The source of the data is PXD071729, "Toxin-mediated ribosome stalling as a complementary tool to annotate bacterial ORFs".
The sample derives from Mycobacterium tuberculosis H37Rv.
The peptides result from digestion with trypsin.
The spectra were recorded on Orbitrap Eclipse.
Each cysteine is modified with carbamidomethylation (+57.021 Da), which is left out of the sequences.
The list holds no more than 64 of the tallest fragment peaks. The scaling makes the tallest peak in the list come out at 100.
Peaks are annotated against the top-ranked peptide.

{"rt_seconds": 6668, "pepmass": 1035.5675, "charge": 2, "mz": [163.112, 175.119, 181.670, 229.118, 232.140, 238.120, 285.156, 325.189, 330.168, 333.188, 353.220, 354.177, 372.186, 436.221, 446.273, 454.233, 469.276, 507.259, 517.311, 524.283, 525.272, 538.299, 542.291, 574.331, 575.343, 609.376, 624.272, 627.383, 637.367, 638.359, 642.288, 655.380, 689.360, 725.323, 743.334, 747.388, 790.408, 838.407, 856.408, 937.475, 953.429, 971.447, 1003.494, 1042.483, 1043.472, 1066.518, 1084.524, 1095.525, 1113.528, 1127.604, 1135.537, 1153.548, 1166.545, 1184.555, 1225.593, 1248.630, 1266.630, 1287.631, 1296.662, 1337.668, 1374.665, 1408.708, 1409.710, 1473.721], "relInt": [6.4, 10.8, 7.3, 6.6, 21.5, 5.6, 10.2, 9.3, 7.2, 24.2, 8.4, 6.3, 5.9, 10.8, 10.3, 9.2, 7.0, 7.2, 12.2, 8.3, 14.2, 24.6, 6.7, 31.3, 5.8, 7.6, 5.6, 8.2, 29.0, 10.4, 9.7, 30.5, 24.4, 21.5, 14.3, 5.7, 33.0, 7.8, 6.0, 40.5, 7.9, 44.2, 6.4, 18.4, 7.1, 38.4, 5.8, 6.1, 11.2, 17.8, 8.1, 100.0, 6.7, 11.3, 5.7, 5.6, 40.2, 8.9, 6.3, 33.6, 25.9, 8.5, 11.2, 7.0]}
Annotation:
y1 175.119
y5 517.311
y11 1127.604
y12 1287.631
y13 1374.665
y14 1473.721
y10-NH3++ 507.259
Best hit: LTLGVLVSCPLDVADGTALR - good
Modifications: only the fixed ones
Chemical formula: C90H156N24O29S
Monoisotopic mass: 2069.1191 Da
Explained intensity: 9%
Bonds covered: 6 of 19
Organism: Mycobacterium tuberculosis
Neutral mass: 2069.120 Da
Likely co-fragmented peptide: QGVSVALPSAGSGGGATIDAAALSEFTDQITGR (3+, m/z 1035.52): y2 232.140, b3 285.156, y3 333.188, b4 372.186, y4 446.273, b6 542.291, y5 574.331, b7 655.380, y6 689.360, y7 790.408, y8 937.475, y9 1066.518, y10 1153.548, y11 1266.630, y12 1337.668, y13 1408.708